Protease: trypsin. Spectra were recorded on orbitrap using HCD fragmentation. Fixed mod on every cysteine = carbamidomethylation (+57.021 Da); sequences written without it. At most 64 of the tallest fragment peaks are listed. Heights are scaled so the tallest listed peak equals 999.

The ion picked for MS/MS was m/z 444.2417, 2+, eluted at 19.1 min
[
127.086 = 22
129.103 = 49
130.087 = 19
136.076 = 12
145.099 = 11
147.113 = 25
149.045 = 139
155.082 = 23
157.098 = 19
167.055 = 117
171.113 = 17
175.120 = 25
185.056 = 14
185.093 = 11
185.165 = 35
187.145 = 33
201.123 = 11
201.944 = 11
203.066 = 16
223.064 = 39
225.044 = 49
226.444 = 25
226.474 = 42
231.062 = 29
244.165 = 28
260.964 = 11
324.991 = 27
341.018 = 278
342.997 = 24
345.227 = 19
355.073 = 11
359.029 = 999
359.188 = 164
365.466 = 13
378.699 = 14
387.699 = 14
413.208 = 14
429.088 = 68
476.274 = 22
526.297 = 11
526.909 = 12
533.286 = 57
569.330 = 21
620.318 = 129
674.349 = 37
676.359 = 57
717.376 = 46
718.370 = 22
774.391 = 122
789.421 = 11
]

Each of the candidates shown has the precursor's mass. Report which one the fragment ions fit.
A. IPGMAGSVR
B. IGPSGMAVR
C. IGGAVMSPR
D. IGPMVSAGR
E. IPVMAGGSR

IGPSGMAVR, listed as B. How many b and y ions does each candidate match? 4 for A, 10 for B, 6 for C, 7 for D and 3 for E.

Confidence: 0.99
Assigned peaks: b2 (171.11) | y1 (175.12) | y3 (345.23) | y7^2 (359.19) | y8-H2O^2 (378.70) | y8^2 (387.70) | y4 (476.27) | y5 (533.29) | y6 (620.32) | y7 (717.38) | y8 (774.39)